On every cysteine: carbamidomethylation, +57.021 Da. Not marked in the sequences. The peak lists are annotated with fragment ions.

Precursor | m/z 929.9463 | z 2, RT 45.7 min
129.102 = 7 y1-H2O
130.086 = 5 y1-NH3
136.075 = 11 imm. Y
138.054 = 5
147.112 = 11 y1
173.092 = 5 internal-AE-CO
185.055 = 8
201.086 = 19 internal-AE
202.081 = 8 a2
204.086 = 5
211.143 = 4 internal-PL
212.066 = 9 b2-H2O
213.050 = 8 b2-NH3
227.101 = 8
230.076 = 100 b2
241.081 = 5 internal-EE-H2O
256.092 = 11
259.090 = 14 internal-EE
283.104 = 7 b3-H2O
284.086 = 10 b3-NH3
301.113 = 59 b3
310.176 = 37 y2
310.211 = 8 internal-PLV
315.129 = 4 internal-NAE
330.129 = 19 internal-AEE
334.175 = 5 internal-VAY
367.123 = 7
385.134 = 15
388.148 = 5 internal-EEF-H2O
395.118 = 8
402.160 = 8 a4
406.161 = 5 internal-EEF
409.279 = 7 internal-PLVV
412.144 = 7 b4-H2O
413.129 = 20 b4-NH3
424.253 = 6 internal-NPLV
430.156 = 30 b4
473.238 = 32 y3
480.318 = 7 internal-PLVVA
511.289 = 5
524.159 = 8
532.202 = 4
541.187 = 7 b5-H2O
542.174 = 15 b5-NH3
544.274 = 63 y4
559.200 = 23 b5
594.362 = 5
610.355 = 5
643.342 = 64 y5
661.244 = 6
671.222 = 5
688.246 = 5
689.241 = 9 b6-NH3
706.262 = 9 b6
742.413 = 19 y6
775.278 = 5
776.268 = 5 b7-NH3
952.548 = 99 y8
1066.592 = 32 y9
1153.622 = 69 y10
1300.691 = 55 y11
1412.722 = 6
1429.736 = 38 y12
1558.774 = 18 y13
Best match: DNAEEFSNPLVVAYYK
Estimated confidence: 0.99
Bonds covered: 13 of 15; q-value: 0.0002; Observed mass: 1857.878 Da

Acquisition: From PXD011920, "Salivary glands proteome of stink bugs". Comparative proteomics of salivary glands from two phytophagous stink bugs, the invasive brown marmorated stink bug and the native southern green stink bug, to characterise salivary proteins potentially involved in plant-insect interactions. Salivary glands were dissected from mature females of each species and analysed by LC-MS/MS. Conditions of this sample: material: salivary glands (mature females); extract: soluble protein, trypsin digest. Proteins were digested with trypsin. The experiment used Q Exactive Plus as its mass spectrometer.